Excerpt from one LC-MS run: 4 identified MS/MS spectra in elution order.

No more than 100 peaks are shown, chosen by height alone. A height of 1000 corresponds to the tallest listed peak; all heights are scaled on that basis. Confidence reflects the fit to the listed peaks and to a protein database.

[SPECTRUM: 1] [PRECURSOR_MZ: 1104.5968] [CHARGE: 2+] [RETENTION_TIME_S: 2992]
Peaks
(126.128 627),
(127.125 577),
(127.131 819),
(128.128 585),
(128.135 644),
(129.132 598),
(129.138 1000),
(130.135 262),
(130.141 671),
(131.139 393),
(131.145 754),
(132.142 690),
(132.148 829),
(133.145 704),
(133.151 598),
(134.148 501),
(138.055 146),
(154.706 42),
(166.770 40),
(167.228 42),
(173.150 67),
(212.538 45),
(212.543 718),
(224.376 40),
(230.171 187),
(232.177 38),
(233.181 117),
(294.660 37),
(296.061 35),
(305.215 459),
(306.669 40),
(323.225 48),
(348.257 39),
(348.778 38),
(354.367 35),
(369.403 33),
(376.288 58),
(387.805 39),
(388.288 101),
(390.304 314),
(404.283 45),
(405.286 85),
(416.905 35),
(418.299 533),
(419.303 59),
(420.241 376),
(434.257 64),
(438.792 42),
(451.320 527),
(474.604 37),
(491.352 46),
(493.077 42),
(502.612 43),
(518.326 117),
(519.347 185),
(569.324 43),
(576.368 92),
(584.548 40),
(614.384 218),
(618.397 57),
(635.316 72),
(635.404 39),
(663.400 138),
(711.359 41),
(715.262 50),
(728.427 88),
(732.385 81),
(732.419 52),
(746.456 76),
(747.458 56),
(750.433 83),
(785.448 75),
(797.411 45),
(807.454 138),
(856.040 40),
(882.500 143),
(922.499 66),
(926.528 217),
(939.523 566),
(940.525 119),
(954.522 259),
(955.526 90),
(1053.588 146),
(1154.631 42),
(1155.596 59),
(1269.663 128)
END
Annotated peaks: 451.32: y1 +K[TMTpro]; 614.38: y2 +Y; 728.43: y3 +N; 785.45: y4 +G; 882.50: y5 +P; 939.52: y6 +G; 1155.60: y8 +TD; 418.30: b1 +[TMTpro]-L; 519.35: b2 +T; 576.37: b3 +G; 663.40: b4 +S; 750.43: b5 +S; 807.45: b6 +G; 954.52: b7 +F; 1053.59: b8 +V; 1154.63: b9 +T; 1269.66: b10 +D; 922.50: y6-NH3; 732.42: b5-H2O; 390.30: a1; 491.35: a2; 635.40: a4; 926.53: a7; 305.22: intact tag; 126.13: reporter ion; 127.13: reporter ion; 127.13: reporter ion; 128.13: reporter ion; 128.14: reporter ion; 129.13: reporter ion; 129.14: reporter ion; 130.14: reporter ion; 130.14: reporter ion; 131.14: reporter ion; 131.15: reporter ion; 132.14: reporter ion; 132.15: reporter ion; 133.15: reporter ion; 133.15: reporter ion; 134.15: reporter ion; 419.30: b1+i; 940.53: y6+i; 955.53: b7+i
Peptide candidates:
1. [TMTpro]-LTGSSGFVTDGPGNYK[TMTpro]: 99%
Formula: C86[13C]14H156N20[15N]4O31; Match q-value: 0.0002; From protein: Attractin (Atrn, Q99J86); Protein positions: 141-156; Species: Rattus norvegicus

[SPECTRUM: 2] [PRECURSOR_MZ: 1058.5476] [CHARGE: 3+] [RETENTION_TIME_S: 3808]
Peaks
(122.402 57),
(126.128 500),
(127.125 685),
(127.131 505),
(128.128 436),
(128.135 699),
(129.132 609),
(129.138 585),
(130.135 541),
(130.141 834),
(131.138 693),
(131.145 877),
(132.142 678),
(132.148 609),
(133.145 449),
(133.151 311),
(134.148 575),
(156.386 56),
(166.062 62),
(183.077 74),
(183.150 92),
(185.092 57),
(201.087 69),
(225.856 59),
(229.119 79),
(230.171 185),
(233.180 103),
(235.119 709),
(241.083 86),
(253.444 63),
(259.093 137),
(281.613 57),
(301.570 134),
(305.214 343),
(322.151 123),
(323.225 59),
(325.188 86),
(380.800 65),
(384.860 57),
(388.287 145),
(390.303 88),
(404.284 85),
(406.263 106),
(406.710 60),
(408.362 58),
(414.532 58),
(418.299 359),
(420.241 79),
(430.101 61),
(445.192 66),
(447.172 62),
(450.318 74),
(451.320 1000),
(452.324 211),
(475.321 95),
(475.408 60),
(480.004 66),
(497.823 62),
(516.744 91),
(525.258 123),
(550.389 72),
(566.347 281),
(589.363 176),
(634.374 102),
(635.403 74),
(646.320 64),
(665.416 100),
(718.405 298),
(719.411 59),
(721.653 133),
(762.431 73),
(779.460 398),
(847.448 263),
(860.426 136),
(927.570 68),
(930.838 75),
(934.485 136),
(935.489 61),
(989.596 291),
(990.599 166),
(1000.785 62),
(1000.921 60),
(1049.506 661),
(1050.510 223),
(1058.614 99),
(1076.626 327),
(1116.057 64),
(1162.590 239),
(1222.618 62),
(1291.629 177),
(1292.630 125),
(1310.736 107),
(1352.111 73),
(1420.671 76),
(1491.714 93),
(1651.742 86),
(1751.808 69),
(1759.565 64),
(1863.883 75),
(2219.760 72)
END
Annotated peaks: 451.32: y1 +K[TMTpro]; 566.35: y2 +D; 665.42: y3 +V; 779.46: y4 +N; 989.60: y6 +PI; 1076.63: y7 +S; 1310.74: y9 +PH; 418.30: b1 +[TMTpro]-I; 475.32: b2 +G; 589.36: b3 +N; 718.41: b4 +E; 847.45: b5 +E; 934.49: b6 +S; 1049.51: b7 +D; 1162.59: b8 +L; 1291.63: b9 +E; 1420.67: b10 +E; 1491.71: b11 +A; 1651.74: b12 +C[Carbamidomethyl]; 1863.88: b14 +VL; 762.43: y4-NH3; 390.30: a1; 183.08: EA-H2O internal; 185.09: SP internal; 201.09: EA internal; 229.12: DL internal; 235.12: PH internal; 241.08: EE-H2O internal; 259.09: EE internal; 322.15: PHS internal; 325.19: PIN internal; 445.19: ESDL internal; 305.21: intact tag; 126.13: reporter ion; 127.13: reporter ion; 127.13: reporter ion; 128.13: reporter ion; 128.14: reporter ion; 129.13: reporter ion; 129.14: reporter ion; 130.14: reporter ion; 130.14: reporter ion; 131.14: reporter ion; 131.15: reporter ion; 132.14: reporter ion; 132.15: reporter ion; 133.15: reporter ion; 133.15: reporter ion; 134.15: reporter ion; 452.32: y1+i; 719.41: b4+i; 935.49: b6+i; 990.60: y6+i; 1050.51: b7+i; 1292.63: b9+i
Peptide candidates:
1. [TMTpro]-IGNEESDLEEAC[Carbamidomethyl]VLPHSPINVDK[TMTpro]: 99%
Formula: C124[13C]14H223N31[15N]4O47S; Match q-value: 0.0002; From protein: E3 ubiquitin-protein ligase HERC2 (Herc2, A0A0G2JUC9); Protein positions: 1573-1595; Species: Rattus norvegicus

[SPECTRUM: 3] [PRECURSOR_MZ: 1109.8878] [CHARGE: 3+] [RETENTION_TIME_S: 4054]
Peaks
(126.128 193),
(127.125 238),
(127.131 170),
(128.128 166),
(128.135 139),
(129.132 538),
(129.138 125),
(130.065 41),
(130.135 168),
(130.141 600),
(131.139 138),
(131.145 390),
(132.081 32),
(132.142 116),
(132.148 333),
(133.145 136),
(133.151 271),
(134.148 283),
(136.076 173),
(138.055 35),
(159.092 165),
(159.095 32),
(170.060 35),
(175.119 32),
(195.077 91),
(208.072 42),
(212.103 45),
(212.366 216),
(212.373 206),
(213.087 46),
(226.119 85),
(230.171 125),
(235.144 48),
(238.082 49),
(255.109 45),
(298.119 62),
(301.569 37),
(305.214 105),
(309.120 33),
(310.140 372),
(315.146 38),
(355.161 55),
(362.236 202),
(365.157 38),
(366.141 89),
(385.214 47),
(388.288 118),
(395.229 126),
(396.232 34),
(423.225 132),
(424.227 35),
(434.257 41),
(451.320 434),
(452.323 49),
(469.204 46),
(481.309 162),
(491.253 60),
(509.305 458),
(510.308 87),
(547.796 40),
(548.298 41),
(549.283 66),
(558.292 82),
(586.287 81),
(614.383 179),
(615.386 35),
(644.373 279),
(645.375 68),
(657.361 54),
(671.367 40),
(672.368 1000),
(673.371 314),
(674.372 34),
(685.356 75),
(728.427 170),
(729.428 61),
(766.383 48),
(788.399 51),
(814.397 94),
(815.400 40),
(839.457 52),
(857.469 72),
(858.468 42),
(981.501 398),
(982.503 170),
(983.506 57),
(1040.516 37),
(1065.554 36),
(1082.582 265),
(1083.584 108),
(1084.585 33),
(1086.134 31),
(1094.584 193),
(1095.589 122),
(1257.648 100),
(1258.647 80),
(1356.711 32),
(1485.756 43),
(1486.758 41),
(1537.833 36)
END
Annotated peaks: 451.32: y1 +K[TMTpro]; 614.38: y2 +Y; 728.43: y3 +N; 857.47: y4 +E; 1082.58: y6 +PQ; 362.24: b1 +[TMTpro]-G; 509.31: b2 +F; 672.37: b3 +Y; 981.50: b6 +PPD; 1094.58: b7 +I; 1257.65: b8 +Y; 1356.71: b9 +V; 1485.76: b10 +E; 839.46: y4-H2O; 1065.55: y6-NH3; 481.31: a2; 644.37: a3; 213.09: PD internal; 226.12: QP internal; 310.14: PPD internal; 315.15: WQ internal; 355.16: PQE internal; 423.23: PPDI internal; 469.20: PQEN internal; 491.25: DIYV internal; 586.29: PPDIY internal; 685.36: PPDIYV internal; 136.08: imm(Y); 159.09: imm(W); 305.21: intact tag; 126.13: reporter ion; 127.13: reporter ion; 127.13: reporter ion; 128.13: reporter ion; 128.14: reporter ion; 129.13: reporter ion; 129.14: reporter ion; 130.14: reporter ion; 130.14: reporter ion; 131.14: reporter ion; 131.15: reporter ion; 132.14: reporter ion; 132.15: reporter ion; 133.15: reporter ion; 133.15: reporter ion; 134.15: reporter ion; 424.23: PPDI internal+i; 452.32: y1+i; 510.31: b2+i; 615.39: y2+i; 645.38: a3+i; 673.37: b3+i; 674.37: b3+2i; 729.43: y3+i; 858.47: y4+i; 982.50: b6+i; 983.51: b6+2i; 1083.58: y6+i; 1084.59: y6+2i; 1095.59: b7+i; 1258.65: b8+i; 1486.76: b10+i
Peptide candidates:
1. [TMTpro]-GFYPPDIYVEWQM[Oxidation]NGQPQENYK[TMTpro]: 90%
Formula: C141[13C]14H221N31[15N]4O44S; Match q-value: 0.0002

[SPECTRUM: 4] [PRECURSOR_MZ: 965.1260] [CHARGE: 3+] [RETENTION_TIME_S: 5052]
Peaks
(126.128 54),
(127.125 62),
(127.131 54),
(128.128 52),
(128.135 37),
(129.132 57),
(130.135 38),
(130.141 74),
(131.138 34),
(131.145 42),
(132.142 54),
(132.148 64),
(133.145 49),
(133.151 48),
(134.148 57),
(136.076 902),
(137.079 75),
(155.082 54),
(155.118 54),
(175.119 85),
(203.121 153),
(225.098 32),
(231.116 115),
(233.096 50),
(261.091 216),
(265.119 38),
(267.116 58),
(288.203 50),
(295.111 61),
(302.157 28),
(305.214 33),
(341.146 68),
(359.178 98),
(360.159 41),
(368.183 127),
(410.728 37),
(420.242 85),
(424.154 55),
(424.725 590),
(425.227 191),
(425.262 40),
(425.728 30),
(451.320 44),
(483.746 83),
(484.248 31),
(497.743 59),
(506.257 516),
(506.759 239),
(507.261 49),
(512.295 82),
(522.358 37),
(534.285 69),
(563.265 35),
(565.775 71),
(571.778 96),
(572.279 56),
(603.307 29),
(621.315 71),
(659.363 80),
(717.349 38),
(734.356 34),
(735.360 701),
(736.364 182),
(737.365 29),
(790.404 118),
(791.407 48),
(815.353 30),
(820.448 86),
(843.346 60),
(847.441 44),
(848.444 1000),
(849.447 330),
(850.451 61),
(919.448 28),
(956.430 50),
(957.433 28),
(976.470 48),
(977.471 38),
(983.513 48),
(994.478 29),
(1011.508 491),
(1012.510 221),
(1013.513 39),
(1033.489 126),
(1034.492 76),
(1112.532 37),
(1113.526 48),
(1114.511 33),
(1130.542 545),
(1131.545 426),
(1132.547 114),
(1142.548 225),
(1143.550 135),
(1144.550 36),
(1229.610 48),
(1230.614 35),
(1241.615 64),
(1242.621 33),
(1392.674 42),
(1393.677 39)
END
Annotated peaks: 175.12: y1 +R; 288.20: y2 +L; 425.26: y3 +H; 512.30: y4 +S; 659.36: y5 +F; 790.40: y6 +M; 919.45: y7 +E; 976.47: y8 +G; 1033.49: y9 +G; 1130.54: y10 +P; 565.78: y10^2; 1229.61: y11 +V; 1392.67: y12 +Y; 420.24: b1 +[TMTpro]-D; 534.29: b2 +N; 621.32: b3 +S; 735.36: b4 +N; 848.44: b5 +L; 1011.51: b6 +Y; 1142.55: b7 +M; 1241.62: b8 +V; 1112.53: y10-H2O; 1113.53: y10-NH3; 603.31: b3-H2O; 717.35: b4-H2O; 994.48: b6-NH3; 820.45: a5; 983.51: a6; 155.08: PG internal; 203.12: MV-CO internal; 225.10: SH internal; 231.12: MV internal; 233.10: ME-CO internal; 261.09: ME internal; 267.12: YM-CO internal; 295.11: YM internal; 341.15: PGGE internal; 360.16: VME internal; 424.15: MEY internal; 507.26: LYMV internal; 136.08: imm(Y); 305.21: intact tag; 126.13: reporter ion; 127.13: reporter ion; 127.13: reporter ion; 128.13: reporter ion; 128.14: reporter ion; 129.13: reporter ion; 130.14: reporter ion; 130.14: reporter ion; 131.14: reporter ion; 131.15: reporter ion; 132.14: reporter ion; 132.15: reporter ion; 133.15: reporter ion; 133.15: reporter ion; 134.15: reporter ion; 137.08: imm(Y)+i; 736.36: b4+i; 737.37: b4+2i; 791.41: y6+i; 849.45: b5+i; 850.45: b5+2i; 977.47: y8+i; 1012.51: b6+i; 1013.51: b6+2i; 1034.49: y9+i; 1131.55: y10+i; 1132.55: y10+2i; 1143.55: b7+i; 1144.55: b7+2i; 1230.61: y11+i; 1242.62: b8+i; 1393.68: y12+i
Peptide candidates:
1. [TMTpro]-DNSNLYMVMEYVPGGEMFSHLR: 99%
Formula: C121[13C]7H194N30[15N]2O38S3; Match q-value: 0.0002

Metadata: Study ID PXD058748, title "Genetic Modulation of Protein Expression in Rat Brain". Organism(s): Rattus norvegicus. Whole brain lysed in urea, Lys-C and trypsin digestion, 11-plex or 16-plex TMT labelling, offline basic reversed-phase fractionation, acidic LC-MS/MS on Orbitrap Fusion. Sample details: material: whole brain. Peptides were produced with trypsin as the protease. Instrument used: Orbitrap Fusion. Fragmentation used: HCD.